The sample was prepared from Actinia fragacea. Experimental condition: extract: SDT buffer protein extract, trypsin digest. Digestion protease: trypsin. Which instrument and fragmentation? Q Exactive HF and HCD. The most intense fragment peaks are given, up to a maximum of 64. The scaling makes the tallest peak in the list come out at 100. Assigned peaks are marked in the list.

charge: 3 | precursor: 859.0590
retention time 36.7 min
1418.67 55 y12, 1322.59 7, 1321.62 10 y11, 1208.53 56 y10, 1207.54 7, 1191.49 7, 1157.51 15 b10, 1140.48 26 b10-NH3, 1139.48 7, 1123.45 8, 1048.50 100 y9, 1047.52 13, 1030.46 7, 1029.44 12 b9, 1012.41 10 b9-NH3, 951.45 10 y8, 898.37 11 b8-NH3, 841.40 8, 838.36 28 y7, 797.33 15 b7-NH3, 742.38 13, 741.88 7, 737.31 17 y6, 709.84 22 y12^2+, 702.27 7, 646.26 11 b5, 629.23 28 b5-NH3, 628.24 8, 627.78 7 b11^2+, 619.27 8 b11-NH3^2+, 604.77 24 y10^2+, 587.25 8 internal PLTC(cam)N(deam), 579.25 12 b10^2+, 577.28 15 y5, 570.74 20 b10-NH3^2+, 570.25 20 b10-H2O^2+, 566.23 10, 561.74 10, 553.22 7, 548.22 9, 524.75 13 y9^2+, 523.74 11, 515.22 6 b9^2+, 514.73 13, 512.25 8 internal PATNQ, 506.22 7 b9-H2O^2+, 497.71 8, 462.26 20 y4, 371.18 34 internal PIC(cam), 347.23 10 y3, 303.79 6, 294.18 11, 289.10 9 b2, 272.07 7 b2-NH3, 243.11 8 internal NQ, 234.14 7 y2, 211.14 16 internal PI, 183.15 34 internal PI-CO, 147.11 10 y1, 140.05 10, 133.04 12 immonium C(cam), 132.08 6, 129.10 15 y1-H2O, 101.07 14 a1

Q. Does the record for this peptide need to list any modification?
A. Yes. Present: carbamidomethylation on C2, carbamidomethylation on C13, carbamidomethylation on C17 and deamidation on N18.

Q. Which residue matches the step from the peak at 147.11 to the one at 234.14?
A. The separation is 87.03, consistent with serine (S) at residue mass 87.03.

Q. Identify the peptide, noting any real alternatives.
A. QC(cam)NKDPATNQPIC(cam)PLTC(cam)N(deam)DLSK
Match confidence: very high
Runners-up: -

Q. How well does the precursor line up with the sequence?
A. The computed m/z is 859.0577; the error is therefore +1.5 ppm.

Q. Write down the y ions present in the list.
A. y1, y2, y3, y4, y5, y6, y7, y8, y9, y10, y11 and y12.